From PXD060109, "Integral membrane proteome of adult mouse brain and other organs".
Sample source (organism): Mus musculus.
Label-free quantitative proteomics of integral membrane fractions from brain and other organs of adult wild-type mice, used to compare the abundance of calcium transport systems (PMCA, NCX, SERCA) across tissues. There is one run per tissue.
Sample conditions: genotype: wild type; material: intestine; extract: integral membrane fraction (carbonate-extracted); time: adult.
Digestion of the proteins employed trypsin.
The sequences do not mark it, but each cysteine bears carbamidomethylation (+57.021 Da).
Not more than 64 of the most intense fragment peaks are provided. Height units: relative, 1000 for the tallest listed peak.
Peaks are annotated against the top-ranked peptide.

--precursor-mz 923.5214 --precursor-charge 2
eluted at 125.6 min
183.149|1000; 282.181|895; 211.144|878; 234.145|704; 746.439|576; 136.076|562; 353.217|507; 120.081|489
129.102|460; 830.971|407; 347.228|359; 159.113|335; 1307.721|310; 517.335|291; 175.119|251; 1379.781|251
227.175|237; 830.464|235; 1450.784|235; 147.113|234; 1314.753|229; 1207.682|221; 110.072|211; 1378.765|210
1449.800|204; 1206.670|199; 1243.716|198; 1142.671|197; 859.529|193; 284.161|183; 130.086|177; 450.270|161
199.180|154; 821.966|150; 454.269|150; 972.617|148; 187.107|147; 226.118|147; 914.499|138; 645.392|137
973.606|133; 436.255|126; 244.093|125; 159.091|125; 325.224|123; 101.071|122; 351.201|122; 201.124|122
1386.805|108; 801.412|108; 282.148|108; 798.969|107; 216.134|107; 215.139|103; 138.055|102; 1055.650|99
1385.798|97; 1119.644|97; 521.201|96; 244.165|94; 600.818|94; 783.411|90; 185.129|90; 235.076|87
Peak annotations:
- y1, 147.113
- y2, 234.145
- y3, 347.228
- y5, 517.335
- y6, 645.392
- y7, 746.439
- y8, 859.529
- y9, 972.617
- y10, 1119.644
- y11, 1206.670
- y12, 1307.721
- y13, 1378.765
- y14, 1449.800
- y16++, 830.464
- b2, 187.107
- b3, 284.161
- y1-H2O, 129.102
- y1-NH3, 130.086
- y2-H2O, 216.134
- y10-CH4SO, 1055.650
- y11-CH4SO, 1142.671
- y13-CH4SO, 1314.753
- y14-CH4SO, 1385.798
- y16-NH3++, 821.966
- b5-H2O, 450.270
- a2, 159.113
- int PLA, 282.181
- int PLAA, 353.217
- int PLAAT, 454.269
- Imm-Q, 101.071
- y16++ iso1, 830.971
- y11 iso1, 1207.682
- y13 iso1, 1379.781
- y14-CH4SO iso1, 1386.805
Proposed sequence: SVPLAATSM[Oxidation]LITQGLISK
ID confidence: 99%
Bond coverage: 15 of 17
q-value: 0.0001
Protein: OCIA domain-containing protein 1 (Ociad1, Q9CRD0)
Residues: 47-64
Order taken from the database: S1-V2, G14-L15